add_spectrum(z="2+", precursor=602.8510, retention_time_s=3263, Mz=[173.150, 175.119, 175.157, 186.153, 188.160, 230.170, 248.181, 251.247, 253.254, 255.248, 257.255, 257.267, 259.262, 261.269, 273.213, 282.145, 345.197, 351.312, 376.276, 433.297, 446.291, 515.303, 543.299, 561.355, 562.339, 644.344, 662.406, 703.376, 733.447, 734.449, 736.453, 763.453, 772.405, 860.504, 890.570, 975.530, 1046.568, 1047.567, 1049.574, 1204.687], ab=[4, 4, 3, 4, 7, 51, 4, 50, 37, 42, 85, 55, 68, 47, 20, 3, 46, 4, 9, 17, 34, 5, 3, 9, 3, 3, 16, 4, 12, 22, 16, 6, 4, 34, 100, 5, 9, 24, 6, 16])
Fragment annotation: 230.170 [tag ion], 345.197 [b1+], 860.504 [y6+], 433.297 [y2+], 1204.687 [prec+], 662.406 [y4+], 376.276 [y1+], 561.355 [y3+], 763.453 [y5+], 515.303 [a3+], 772.405 [b5+], 543.299 [b3+], 644.344 [b4+]
Interpretation: (+229.16)-DPTTQGK(+229.16)
Match confidence: 99%
Modifications: a TMT 6/10/11-plex tag on the N-terminus and a TMT 6/10/11-plex tag on K7; Calculated mass: 1203.6865 Da; Precursor error: +0.8 ppm; Share of listed intensity explained: 25%; Bonds covered: 6 of 6; Neutral mass: 1203.687 Da; Residues the ladder does not order: none

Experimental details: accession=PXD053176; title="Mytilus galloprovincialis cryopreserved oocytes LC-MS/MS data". The biological source of the sample is Mytilus galloprovincialis. Recorded for this sample: material: oocytes; multiplexed conditions: seawater control, DMSO 1.5 M, ethylene glycol 1.5 M, each cryoprotectant with flash freezing or monitored slow freezing; fraction: 4. The peptides come from proteins digested with trypsin. MS used: LTQ Orbitrap Elite.